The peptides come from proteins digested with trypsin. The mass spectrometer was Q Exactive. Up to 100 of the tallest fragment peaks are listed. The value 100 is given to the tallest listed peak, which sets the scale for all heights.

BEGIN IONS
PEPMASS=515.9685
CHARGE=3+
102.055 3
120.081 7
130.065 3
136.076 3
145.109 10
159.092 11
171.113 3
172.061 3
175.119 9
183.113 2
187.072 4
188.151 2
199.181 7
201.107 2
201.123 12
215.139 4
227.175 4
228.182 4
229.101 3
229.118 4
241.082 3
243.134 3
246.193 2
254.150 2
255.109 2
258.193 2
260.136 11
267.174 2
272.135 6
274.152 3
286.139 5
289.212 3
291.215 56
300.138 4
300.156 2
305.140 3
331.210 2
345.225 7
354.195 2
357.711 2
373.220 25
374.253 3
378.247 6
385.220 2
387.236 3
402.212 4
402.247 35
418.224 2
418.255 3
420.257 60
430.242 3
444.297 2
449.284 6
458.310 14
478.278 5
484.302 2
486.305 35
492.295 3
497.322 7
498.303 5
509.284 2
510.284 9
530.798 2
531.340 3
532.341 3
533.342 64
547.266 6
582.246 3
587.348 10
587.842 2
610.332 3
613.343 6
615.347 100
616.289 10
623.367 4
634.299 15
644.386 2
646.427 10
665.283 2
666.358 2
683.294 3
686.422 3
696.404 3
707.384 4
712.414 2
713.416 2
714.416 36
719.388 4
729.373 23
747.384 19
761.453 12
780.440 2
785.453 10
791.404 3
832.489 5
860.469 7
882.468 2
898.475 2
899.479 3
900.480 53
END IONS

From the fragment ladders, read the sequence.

The precursor sits at m/z 515.9685 with charge 3+, so the neutral mass is 1544.884 Da.

y series, read from the C-terminus, starting from water plus a proton (19.018):
y1 291.215: +272.197 = K(+144.10)
y2 420.257: +129.042 = E
y3 533.342: +113.085 = L/I
y4 646.427: +113.085 = L/I
y5 761.453: +115.026 = D
y6 832.489: +71.036 = A
How far from the last y ion to MH+? 713.40 = a gap (residues unknown)

b series, read from the N-terminus, starting from a proton (1.007):
b1 260.136: +259.129 = D with the terminal +144.10
b2 373.220: +113.084 = L/I
b3 486.305: +113.085 = L/I
b4 615.347: +129.042 = E
b5 714.416: +99.069 = V
b6 785.453: +71.037 = A
b7 900.480: +115.027 = D

matched_peptide = (+144.10)-DLLEVADILEK(+144.10); calculated_mass = 1544.891 Da. Telling L from I takes more than these masses.

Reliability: 99%
Labelled peaks: [(102.055, "immonium E"), (145.109, "tag ion"), (171.113, "internal VA"), (187.072, "internal AD"), (199.181, "internal LL-28"), (201.123, "internal EV-28"), (215.139, "internal LE-28"), (227.175, "internal LL"), (229.118, "internal EV"), (243.134, "internal LE"), (260.136, "b1"), (267.174, "y3^2"), (286.139, "internal VAD"), (291.215, "y1"), (300.156, "internal EVA"), (345.225, "a2"), (373.220, "b2"), (402.247, "y2-18"), (420.257, "y2"), (458.310, "a3"), (486.305, "b3"), (533.342, "y3"), (587.348, "y9^2"), (615.347, "b4"), (646.427, "y4"), (686.422, "a5"), (696.404, "b5-18"), (714.416, "b5"), (761.453, "y5"), (785.453, "b6"), (832.489, "y6"), (882.468, "b7-18"), (900.480, "b7")]